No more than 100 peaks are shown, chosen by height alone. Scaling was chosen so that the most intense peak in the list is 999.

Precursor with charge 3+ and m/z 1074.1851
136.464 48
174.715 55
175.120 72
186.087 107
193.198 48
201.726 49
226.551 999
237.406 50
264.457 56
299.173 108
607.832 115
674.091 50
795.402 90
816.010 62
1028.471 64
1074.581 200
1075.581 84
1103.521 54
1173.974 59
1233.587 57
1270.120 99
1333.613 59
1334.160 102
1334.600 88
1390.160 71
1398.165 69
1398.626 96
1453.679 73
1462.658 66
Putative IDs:
- NALQQEAEEQLYVDYPDPIRIDQESTR	probable, 90%
Chemical formula: C138H214N38O51; Matched intensity: 19%; Precursor neutral mass: 3219.533 Da; Order not shown by the fragments: N1-A2, E6-A7, E8-D14, Y15-D17, P18-T26
Fragment matches: 175.120 y(1); 607.832 y(10)++; 795.402 y(13)++; 1233.587 y(20)++; 1333.613 y(22)++; 186.087 b(2); 299.173 b(3)

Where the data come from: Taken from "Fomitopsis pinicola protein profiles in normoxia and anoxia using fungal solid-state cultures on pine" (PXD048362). Biological source: Fomitopsis pinicola. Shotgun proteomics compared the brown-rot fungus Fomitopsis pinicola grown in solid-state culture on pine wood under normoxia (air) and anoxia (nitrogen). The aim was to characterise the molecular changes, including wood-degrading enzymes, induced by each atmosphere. Cleavage enzyme: trypsin. Instrument | Orbitrap Exploris 480.